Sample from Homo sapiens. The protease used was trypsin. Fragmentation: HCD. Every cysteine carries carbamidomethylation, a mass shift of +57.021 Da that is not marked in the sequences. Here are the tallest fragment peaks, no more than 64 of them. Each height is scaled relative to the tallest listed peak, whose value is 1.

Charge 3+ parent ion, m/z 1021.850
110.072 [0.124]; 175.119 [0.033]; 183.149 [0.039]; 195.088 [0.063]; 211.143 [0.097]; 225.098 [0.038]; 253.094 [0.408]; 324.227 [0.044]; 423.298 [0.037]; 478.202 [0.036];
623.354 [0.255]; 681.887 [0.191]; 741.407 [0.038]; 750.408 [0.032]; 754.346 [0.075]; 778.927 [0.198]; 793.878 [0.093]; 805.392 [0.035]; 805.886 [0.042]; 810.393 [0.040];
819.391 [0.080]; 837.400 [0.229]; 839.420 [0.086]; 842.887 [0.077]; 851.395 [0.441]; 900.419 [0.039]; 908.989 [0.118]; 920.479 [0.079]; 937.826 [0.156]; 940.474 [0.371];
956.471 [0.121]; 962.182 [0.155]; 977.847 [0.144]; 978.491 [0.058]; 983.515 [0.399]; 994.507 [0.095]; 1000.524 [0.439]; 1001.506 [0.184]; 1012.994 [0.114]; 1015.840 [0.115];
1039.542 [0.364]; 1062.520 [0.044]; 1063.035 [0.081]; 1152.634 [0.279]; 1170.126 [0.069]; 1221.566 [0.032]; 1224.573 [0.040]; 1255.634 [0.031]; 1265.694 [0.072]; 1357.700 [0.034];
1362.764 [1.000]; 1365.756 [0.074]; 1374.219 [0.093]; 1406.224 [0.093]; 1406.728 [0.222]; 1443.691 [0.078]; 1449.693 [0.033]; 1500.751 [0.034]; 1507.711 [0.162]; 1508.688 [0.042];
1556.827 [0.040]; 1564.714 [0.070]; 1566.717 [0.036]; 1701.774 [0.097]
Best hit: DHPLM[Oxidation]DRPVFPADGHPLLVTTDTAYLR (99%)
Formula: C137H211N37O41S
Calculated monoisotopic mass: 3062.5284 Da
Matched intensity: 69%
Taxon: Homo sapiens
Neutral mass: 3062.528 Da
Order not shown by the fragments: D1-H2, L4-D6, R7-F10, P11-D13, T21-D22, T23-L26
Fragment ions: {"1362.76": "y12", "851.40": "b15^2", "253.09": "b2", "940.47": "y8", "1039.54": "y9", "1152.63": "y10", "623.35": "y5", "1406.73": "y25^2 iso1", "778.93": "y14^2", "681.89": "y12^2", "1507.71": "b13", "110.07": "immonium H", "956.47": "b17^2", "1015.84": "p-H2O^3", "1012.99": "b18^2", "1701.77": "b15", "211.14": "int(PL)", "1406.22": "y25^2", "1374.22": "y25-CH4SO^2", "839.42": "y7", "920.48": "y17^2", "1443.69": "b13-CH4SO", "842.89": "b15-NH3^2", "754.35": "b13^2", "1265.69": "y11", "1564.71": "b14", "1170.13": "y21^2", "195.09": "int(GH)", "324.23": "int(PLL)", "1062.52": "b19^2", "1224.57": "b10", "1556.83": "y14", "183.15": "int(PL-CO)", "741.41": "y13-H2O^2", "225.10": "a2", "423.30": "int(PLLV)", "478.20": "int(PADGH)", "1357.70": "y24^2", "175.12": "y1", "750.41": "y13^2"}